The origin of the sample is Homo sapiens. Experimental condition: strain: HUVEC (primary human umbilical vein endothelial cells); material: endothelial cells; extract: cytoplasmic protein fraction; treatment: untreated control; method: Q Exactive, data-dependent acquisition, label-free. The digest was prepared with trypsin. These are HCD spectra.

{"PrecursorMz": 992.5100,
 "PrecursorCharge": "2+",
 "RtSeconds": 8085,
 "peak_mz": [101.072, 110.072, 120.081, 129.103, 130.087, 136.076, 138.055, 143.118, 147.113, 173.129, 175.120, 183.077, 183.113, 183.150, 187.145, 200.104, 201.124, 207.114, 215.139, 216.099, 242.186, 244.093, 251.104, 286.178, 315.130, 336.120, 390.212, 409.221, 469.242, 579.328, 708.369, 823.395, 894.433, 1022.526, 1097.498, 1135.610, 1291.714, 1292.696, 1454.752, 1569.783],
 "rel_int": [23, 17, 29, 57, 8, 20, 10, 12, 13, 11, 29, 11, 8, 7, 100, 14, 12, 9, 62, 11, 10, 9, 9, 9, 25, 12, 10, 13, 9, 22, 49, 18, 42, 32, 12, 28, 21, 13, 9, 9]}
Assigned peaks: 175.120 is y1 +R, 409.221 is y3 +SF, 579.328 is y5 +GI, 708.369 is y6 +E, 823.395 is y7 +D, 894.433 is y8 +A, 1022.526 is y9 +K, 1135.610 is y10 +L, 1291.714 is y12 +GV, 1454.752 is y13 +Y, 1569.783 is y14 +D, 215.139 is b2 +TI, 286.178 is b3 +A, 187.145 is a2, 173.129 is int. IS-CO, 183.113 is int. IS-H2O, 200.104 is int. AQ, 201.124 is int. IS, 216.099 is int. QD-CO, 242.186 is int. LK, 244.093 is int. QD, 315.130 is int. AQD, 336.120 is int. DYG, 101.072 is immonium Q, 120.081 is immonium F, 136.076 is immonium Y
Peptide candidates:
1. TIAQDYGVLKADEGISFR picked at isotope +1 (0.75)
2. TIAQ(deam)DYGVLKADEGISFR (0.10)
From protein: Peroxiredoxin-1 (PRDX1, Q06830) | Residues: 111-128 | Organism: Homo sapiens